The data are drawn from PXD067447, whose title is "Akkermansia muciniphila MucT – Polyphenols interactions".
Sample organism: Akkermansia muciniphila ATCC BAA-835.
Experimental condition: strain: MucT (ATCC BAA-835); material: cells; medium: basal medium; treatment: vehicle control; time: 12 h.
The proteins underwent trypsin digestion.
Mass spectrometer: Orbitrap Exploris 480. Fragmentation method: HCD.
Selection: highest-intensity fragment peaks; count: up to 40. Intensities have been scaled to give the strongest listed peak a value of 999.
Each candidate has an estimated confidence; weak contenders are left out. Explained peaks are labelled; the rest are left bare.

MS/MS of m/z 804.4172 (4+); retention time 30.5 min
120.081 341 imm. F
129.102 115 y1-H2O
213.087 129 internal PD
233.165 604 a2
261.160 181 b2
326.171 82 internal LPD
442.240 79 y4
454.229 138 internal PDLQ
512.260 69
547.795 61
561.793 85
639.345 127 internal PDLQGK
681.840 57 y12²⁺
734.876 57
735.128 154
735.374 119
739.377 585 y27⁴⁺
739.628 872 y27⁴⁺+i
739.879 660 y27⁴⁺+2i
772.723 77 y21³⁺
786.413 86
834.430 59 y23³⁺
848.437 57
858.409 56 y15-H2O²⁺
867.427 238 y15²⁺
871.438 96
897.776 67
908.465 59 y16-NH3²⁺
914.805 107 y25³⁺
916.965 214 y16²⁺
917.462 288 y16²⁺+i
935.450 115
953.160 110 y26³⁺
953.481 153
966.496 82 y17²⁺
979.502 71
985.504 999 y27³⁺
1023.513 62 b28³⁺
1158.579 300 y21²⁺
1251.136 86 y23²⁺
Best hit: FLPDLQGKPSEAVVEELARTDEGYKHASK, probability 0.90
Formula: C142H224N38O47
Calculated mass: 3213.6306 Da
Error: +2.8 ppm
Backbone bonds with an ion: 11 of 28
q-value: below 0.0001
Order taken from the database: F1-L2, L5-Q6, G7-K8, P9-A12, E15-L17, A18-K25, H26-S28